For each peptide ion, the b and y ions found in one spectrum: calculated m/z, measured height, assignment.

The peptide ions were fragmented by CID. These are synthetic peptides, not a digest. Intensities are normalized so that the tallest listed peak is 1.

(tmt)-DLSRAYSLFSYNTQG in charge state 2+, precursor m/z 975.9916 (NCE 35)
    345.197   0.10 (b1+)
    419.188   0.01 (y4+)
    458.281   0.06 (b2+)
    511.777   0.02 (b7++)
    545.313   0.06 (b3+)
    568.319   0.07 (b8++)
    582.252   0.02 (y5+)
    641.853   0.17 (b9++)
    669.284   0.05 (y6+)
    685.369   0.16 (b10++)
    701.414   0.09 (b4+)
    703.839   0.05 (y12++)
    747.355   0.07 (y13++)
    766.901   0.15 (b11++)
    772.451   0.09 (b5+)
    803.897   0.13 (y14++)
    816.352   0.10 (y7+)
    823.922   0.83 (b12++)
    874.446   0.52 (b13++)
    929.436   0.41 (y8+)
    935.515   0.24 (b6+)
    938.476   1.00 (b14++)
    1016.468   0.05 (y9+)
    1022.547   0.09 (b7+)
    1135.631   0.18 (b8+)
    1179.532   0.04 (y10+)
    1250.569   0.01 (y11+)
    1282.699   0.26 (b9+)
    1369.731   0.10 (b10+)
    1406.670   0.04 (y12+)
    1493.702   0.07 (y13+)
    1532.795   0.15 (b11+)
    1606.786   0.13 (y14+)
    1646.838   0.10 (b12+)
    1747.885   0.02 (b13+)